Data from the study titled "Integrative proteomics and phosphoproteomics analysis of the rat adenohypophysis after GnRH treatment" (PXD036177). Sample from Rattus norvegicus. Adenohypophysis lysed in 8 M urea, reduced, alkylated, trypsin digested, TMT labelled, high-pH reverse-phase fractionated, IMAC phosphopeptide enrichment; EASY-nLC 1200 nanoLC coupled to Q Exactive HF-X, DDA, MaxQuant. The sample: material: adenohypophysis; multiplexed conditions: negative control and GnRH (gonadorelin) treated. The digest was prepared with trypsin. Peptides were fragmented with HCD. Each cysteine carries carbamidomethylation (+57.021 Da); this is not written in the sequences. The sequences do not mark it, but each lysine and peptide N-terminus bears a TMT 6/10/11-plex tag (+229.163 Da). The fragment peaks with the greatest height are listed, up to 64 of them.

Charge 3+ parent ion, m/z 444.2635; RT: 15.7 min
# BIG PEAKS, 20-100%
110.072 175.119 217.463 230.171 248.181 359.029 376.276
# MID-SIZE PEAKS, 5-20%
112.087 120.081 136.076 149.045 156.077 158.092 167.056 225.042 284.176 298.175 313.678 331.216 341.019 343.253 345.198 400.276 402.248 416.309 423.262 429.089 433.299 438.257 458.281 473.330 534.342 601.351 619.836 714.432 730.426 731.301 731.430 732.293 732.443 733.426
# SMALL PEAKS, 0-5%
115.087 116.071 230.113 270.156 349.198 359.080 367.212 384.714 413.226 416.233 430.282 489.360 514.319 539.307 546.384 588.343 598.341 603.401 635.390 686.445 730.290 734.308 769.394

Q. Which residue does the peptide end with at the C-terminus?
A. K, that is, lysine.

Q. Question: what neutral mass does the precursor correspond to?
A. 1329.769 Da, which is the difference m/z − 1.00728 multiplied by 3.

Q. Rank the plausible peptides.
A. DIHTTTGK (confidence 99%)

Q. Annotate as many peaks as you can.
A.
110.072,H immonium
230.171,tag ion
298.175,b3^2+
345.198,b1
376.276,y1
430.282,a2
433.299,y2
438.257,parent-H2O^3+
458.281,b2
534.342,y3
635.390,y4

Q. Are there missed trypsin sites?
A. No, none.

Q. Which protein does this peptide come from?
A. Phosphatidylserine synthase 1 (Ptdss1, Q5PQL5), residues 252 to 259 (not unique: other genes encoding it, 1).

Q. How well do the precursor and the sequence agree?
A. By calculation the m/z is 444.2625, which means an error of +2.1 ppm.

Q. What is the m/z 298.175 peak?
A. At m/z 298.175 the ion is b3^2+, which denotes the first 3 residues (DIH), charge 2+.